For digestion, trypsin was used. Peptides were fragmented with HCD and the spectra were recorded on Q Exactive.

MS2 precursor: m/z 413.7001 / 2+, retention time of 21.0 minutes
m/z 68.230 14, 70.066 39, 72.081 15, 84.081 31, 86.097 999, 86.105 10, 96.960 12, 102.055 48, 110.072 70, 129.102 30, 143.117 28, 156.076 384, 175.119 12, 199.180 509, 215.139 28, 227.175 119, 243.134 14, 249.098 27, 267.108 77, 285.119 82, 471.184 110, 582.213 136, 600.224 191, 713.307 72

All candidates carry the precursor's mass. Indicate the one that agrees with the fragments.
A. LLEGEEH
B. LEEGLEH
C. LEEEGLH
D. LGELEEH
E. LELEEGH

Candidate A.

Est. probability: 0.99
Fragment ions: 86.097 immonium L/I, 102.055 immonium E, 110.072 immonium H, 156.076 y1, 199.180 a2, 215.139 int LE-CO, 227.175 b2, 243.134 int LE, 267.108 y2-H2O, 285.119 y2, 471.184 y4, 582.213 y5-H2O, 600.224 y5, 713.307 y6